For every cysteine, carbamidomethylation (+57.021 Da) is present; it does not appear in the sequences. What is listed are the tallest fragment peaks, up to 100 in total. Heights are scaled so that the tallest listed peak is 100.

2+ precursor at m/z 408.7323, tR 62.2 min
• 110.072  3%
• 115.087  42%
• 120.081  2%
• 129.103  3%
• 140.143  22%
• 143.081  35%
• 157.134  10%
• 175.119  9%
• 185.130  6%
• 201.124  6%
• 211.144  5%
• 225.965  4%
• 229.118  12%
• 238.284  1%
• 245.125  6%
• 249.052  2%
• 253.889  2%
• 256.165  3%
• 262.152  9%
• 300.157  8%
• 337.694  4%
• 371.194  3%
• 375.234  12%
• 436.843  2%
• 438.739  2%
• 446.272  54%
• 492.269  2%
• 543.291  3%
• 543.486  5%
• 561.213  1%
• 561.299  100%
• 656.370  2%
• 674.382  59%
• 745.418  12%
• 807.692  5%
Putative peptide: AALDAISR [almost certain]
PTMs: none
Monoisotopic mass: 815.4501 Da
Error: -0.1 ppm
Matched intensity: 87%
Specificity: one end was not made by the enzyme
Annotation: a2 = 115.087 | b2 = 143.081 | internal AL-CO = 157.134 | y1 = 175.119 | internal AL = 185.130 | internal IS = 201.124 | internal LD = 229.118 | y2-NH3 = 245.125 | b3 = 256.165 | y2 = 262.152 | internal ALD = 300.157 | y6^2 = 337.694 | b4 = 371.194 | y3 = 375.234 | y4 = 446.272 | y5-H2O = 543.291 | y5 = 561.299 | y6-H2O = 656.370 | y6 = 674.382 | y7 = 745.418

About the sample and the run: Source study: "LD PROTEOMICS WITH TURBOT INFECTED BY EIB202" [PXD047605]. Taxon: Scophthalmus maximus. Recorded for this sample: material: liver lipid droplets; time: 48 hours post-injection; treatment: PBS injection (control). Digestion was done with trypsin. Note that the data were acquired on Q Exactive HF with HCD fragmentation.